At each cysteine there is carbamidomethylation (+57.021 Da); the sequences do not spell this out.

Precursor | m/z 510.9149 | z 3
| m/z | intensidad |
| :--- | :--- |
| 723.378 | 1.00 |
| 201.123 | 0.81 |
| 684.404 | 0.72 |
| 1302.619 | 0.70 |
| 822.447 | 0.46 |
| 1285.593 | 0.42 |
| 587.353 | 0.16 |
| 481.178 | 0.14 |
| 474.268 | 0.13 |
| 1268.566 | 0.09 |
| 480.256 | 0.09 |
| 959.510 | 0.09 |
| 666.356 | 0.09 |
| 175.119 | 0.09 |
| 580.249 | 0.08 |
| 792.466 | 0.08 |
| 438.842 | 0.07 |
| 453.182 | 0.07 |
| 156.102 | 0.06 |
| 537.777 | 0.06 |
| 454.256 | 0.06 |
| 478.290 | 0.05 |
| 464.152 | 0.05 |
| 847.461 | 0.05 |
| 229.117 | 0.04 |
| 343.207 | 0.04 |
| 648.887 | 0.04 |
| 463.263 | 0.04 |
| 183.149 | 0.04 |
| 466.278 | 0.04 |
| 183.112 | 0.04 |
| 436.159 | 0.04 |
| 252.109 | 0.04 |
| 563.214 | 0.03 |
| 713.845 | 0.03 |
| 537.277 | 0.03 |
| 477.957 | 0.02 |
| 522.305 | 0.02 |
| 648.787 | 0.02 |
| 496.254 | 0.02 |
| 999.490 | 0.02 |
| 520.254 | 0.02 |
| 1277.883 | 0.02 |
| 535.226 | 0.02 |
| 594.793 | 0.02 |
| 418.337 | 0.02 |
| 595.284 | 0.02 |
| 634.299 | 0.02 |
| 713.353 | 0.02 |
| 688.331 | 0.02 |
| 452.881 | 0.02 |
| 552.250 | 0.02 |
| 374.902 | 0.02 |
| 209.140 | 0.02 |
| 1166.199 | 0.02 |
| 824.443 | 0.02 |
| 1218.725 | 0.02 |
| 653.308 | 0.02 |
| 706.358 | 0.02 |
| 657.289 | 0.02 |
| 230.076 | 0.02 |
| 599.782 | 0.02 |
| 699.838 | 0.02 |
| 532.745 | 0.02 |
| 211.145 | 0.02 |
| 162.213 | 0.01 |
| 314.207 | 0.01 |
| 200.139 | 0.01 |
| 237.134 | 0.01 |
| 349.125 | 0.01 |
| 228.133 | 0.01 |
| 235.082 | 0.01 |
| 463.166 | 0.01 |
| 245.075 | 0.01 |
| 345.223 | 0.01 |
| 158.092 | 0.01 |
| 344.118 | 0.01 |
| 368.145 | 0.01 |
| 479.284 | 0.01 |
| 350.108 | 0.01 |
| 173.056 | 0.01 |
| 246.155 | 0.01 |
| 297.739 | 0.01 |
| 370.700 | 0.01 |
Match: DINDNHVGGSSFLR
Estimated confidence: 0.99
Formula: C64H99N21O23; Error: +0.4 ppm; Intensity explained: 61%; Cleavages seen: 9 of 13; Observed mass: 1529.723 Da; Order not shown by the fragments: D1-I2, G9-S10, S11-L13
Peak labels: 158.092 is y1-17 | 175.119 is y1 | 200.139 is internal IN-28 | 201.123 is a2 | 209.140 is internal HV-28 | 228.133 is internal IN | 229.117 is b2 | 230.076 is internal ND | 237.134 is internal HV | 252.109 is internal NH | 344.118 is internal NDN | 480.256 is y9^2 | 481.178 is internal NDNH | 522.305 is y4 | 537.277 is y10^2 | 594.793 is y11^2 | 666.356 is y6 | 699.838 is y13-17^2 | 706.358 is y7-17 | 723.378 is y7 | 822.447 is y8 | 959.510 is y9 | 1285.593 is y12-17 | 1302.619 is y12

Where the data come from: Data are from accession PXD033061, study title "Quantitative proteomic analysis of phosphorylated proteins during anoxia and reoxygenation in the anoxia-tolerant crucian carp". In terms of species, the sample is from Carassius carassius. Recorded for this sample: material: brain; extract: phosphopeptides (TiO2 enrichment). The digest was prepared with trypsin. MS/MS acquired on Q Exactive.